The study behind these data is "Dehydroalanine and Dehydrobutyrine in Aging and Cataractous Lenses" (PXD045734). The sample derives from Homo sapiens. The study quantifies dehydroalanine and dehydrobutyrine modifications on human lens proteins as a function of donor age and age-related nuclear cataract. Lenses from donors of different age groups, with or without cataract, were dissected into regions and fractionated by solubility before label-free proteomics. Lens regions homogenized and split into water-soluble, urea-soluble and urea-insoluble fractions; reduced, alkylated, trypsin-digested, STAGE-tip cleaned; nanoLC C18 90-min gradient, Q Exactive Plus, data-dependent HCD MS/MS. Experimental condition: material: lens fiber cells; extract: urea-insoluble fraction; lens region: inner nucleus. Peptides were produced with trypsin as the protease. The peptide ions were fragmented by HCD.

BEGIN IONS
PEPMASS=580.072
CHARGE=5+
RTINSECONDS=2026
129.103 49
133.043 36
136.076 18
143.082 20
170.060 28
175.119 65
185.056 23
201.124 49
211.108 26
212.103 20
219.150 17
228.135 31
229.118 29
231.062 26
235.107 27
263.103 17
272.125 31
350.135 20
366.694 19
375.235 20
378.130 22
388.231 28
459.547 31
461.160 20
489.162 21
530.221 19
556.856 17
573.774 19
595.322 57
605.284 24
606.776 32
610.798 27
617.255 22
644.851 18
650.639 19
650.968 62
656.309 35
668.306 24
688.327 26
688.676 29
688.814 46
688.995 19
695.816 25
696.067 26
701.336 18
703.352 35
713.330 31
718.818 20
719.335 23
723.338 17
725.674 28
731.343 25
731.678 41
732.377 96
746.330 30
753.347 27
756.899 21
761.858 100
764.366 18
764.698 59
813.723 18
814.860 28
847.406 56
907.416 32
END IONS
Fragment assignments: Y immonium (136.076) | y1 (175.119) | internal IS (201.124) | b2-NH3 (211.108) | b2 (228.135) | internal VE (229.118) | internal DD (231.062) | internal DF-CO (235.107) | internal DF (263.103) | y6(2+) (366.694) | y3 (375.235) | internal DDF (378.130) | y11(3+) (459.547) | internal N[+0.9840]ERQ[+0.9840] (530.221) | y5 (595.322) | y15(3+) (605.284) | y16(3+) (650.968) | y11(2+) (688.814) | b12(2+) (703.352) | y18(3+) (731.678) | y6 (732.377) | y12(2+) (746.330) | y19(3+) (764.698) | y20(3+) (813.723) | y13(2+) (814.860) | y7 (847.406) | y15(2+) (907.416)
Peptide matches:
1) VQDDFVEIHGKHN[+0.9840]ERQ[+0.9840]DDHGYISR, 98%
Modifications: deamidation on N13 and deamidation on Q16; Chemical formula: C123H182N38O44; Calculated mass: 2895.3172 Da; Bond coverage: 14 of 23; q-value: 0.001; Taxon: Homo sapiens